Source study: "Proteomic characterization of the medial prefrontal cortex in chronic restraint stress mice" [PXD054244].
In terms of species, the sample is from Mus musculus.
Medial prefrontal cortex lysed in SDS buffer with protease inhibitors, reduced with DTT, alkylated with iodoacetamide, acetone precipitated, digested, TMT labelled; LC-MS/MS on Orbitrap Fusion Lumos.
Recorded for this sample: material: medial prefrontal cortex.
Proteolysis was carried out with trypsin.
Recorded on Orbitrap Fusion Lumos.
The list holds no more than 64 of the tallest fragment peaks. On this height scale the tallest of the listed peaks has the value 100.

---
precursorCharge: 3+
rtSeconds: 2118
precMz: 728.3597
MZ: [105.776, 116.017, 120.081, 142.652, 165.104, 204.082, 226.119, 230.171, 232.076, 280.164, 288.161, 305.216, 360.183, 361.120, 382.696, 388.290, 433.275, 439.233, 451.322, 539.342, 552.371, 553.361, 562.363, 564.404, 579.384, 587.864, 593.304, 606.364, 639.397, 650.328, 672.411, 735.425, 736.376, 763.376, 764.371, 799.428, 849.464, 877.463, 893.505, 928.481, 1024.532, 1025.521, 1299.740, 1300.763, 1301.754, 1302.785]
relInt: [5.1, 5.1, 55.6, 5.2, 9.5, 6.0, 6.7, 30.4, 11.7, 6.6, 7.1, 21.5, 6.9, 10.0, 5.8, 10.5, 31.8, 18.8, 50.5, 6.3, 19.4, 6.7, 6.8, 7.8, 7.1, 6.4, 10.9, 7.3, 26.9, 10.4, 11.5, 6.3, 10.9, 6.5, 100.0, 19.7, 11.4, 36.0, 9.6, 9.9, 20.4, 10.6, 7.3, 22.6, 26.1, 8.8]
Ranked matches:
1. [+304.2071]-QC[+57.0215]GNIFC[+57.0215]AEC[+57.0215]STK[+304.2071] (confident, 99%)
Explained intensity: 63%
Bonds covered: 11 of 12
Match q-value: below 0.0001
Protein match: Early endosome antigen 1 (Eea1, Q8BL66)
Taxon: Mus musculus
Marked peaks:
y1	451.32
y2	552.37
y3	639.40
y4	799.43
y5	928.48
b1	433.28
b2	593.30
b3	650.33
b4	764.37
b5	877.46
b6	1024.53
a4	736.38
a5	849.46
internal C[+57.0215]A-CO	204.08
internal C[+57.0215]A	232.08
internal C[+57.0215]AE	361.12
immonium F	120.08
tag ion	305.22